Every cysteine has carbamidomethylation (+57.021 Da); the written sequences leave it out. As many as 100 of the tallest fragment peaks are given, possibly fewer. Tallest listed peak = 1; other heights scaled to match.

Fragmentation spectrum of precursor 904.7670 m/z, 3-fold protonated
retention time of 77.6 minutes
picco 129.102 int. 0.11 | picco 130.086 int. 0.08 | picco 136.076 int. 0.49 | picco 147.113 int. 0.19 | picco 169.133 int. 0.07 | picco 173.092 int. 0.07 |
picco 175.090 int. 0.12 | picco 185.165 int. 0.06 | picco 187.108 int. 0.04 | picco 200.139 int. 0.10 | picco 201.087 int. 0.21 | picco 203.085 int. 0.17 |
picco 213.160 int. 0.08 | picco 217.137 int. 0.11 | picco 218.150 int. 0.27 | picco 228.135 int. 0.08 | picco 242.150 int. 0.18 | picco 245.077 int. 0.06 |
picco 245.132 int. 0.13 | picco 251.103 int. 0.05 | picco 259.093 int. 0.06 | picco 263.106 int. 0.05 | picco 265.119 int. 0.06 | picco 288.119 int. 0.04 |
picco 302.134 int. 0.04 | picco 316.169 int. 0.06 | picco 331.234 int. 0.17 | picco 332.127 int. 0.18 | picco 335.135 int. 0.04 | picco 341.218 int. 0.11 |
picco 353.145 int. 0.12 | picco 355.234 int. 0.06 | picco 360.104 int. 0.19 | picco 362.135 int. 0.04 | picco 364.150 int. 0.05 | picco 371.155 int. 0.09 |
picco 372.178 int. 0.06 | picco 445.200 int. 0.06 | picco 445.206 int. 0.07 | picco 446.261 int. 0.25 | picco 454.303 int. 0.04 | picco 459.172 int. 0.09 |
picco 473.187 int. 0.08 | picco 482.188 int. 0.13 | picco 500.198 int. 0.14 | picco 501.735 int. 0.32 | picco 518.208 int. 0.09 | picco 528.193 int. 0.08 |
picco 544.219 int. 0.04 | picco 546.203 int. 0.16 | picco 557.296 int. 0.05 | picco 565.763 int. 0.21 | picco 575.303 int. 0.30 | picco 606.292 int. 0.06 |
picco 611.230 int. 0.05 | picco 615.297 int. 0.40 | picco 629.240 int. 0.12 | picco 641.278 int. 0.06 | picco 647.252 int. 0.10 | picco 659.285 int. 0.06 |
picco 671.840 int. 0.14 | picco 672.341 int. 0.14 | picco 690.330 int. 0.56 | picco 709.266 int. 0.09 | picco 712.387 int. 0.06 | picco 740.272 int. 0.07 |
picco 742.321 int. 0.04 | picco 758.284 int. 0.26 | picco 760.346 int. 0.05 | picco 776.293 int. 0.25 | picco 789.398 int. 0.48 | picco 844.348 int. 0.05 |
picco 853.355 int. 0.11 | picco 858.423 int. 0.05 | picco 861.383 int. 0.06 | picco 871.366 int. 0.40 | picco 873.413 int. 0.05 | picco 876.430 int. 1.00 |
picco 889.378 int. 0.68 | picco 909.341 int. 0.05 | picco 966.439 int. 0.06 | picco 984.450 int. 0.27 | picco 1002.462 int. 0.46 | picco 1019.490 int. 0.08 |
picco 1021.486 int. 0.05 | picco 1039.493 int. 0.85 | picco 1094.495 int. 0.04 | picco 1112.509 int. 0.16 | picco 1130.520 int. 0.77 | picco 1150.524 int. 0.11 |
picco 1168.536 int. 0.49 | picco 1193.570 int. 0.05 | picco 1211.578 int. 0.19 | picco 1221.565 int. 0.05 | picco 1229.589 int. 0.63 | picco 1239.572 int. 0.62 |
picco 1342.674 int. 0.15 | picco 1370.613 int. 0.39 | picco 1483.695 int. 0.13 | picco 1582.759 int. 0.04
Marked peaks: y1 +K at 147.11; y2 +A at 218.15; y3 +I at 331.23; y4 +D at 446.26; y5 +E at 575.30; y6 +D at 690.33; y7 +V at 789.40; y8 +S at 876.43; y9 +Y at 1039.49; y10 +E at 1168.54; y11 +A at 1239.57; y12 +M at 1370.61; y13 +L at 1483.70; y14 +V at 1582.76; b3 +EGT at 288.12; b5 +TE at 518.21; b6 +E at 647.25; b7 +E at 776.29; b8 +L at 889.38; b9 +L at 1002.46; b10 +Q at 1130.52; b11 +V at 1229.59; b12 +L at 1342.67; y1-H2O at 129.10; y1-NH3 at 130.09; y2-H2O at 200.14; y5-H2O at 557.30; y8-H2O at 858.42; y9-H2O at 1021.49; y10-H2O at 1150.52; y11-H2O at 1221.57; b4-H2O at 371.16; b5-H2O at 500.20; b6-H2O at 629.24; b7-H2O at 758.28; b8-H2O at 871.37; b9-H2O at 984.45; b10-H2O at 1112.51; b11-H2O at 1211.58; a8 at 861.38; AE-CO internal at 173.09; MA-CO internal at 175.09; VL-CO internal at 185.17; SV internal at 187.11; AE internal at 201.09; MA internal at 203.09; VL internal at 213.16; LM-CO internal at 217.14; QV internal at 228.14; LQ internal at 242.15; DE internal at 245.08; LM internal at 245.13; YS internal at 251.10; EE internal at 259.09; SVD internal at 302.13; LMA internal at 316.17; MAE internal at 332.13; LQV internal at 341.22; LLQ internal at 355.23; DED internal at 360.10; AEY internal at 364.15; EEL internal at 372.18; LLQV internal at 454.30; VDED internal at 459.17; DEDI internal at 473.19; imm(Y) at 136.08
Match: EGTTEEELLQVLMAEYSVDEDIAK
P(correct): 99%
Molecular formula: C116H186N26O46S
Monoisotopic mass: 2711.2735 Da
Error: +2.1 ppm
Protein's organism: Dehalobacter restrictus
Observed mass: 2711.279 Da

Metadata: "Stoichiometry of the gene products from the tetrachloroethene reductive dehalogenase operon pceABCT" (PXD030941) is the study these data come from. Organism: Dehalobacter restrictus. Digestion protease: trypsin. Instrument = Orbitrap Exploris 480; fragmentation = HCD.